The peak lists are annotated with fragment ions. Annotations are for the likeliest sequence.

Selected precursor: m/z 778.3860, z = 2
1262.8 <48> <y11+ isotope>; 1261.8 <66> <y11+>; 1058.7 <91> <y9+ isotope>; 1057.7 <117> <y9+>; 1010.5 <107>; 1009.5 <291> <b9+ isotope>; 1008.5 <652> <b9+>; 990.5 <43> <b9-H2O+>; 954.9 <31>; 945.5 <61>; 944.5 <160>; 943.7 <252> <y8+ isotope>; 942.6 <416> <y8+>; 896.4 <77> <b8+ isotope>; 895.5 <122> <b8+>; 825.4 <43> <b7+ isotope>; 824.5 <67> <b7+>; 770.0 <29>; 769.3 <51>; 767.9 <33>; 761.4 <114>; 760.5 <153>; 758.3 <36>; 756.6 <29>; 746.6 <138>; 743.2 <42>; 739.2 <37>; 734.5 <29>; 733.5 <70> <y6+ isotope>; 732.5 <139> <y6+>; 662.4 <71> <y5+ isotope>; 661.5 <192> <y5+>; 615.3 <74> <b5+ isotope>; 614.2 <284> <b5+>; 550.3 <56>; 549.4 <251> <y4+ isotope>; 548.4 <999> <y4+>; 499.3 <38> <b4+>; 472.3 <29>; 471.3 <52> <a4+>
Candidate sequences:
- M(+15.99)M(+15.99)GFDPLAIPYIR: 0.99
Modified residues: oxidation on M1 and oxidation on M2; Elemental formula: C71H110N16O19S2; Calculated mass: 1554.7575 Da; Explained intensity: 80%; Neutral mass: 1554.757 Da; Residues whose order the peaks leave open: G3-F4, P6-L7, P10-R13

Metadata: Sample details: run type: fraction series; organism: Methanosaeta and Candidatus Velamenicoccus archaeovorus (enrichment culture); material: cells; medium: methanogenic medium with limonene as carbon source; extract: 10 000 S pellet (10kS cells); fraction: gel slice 01. Peptides were generated by digestion with trypsin. The measurements used LTQ Orbitrap Velos as the mass spectrometer and CID for fragmentation. Expect fragment mass errors of up to 0.5 m/z.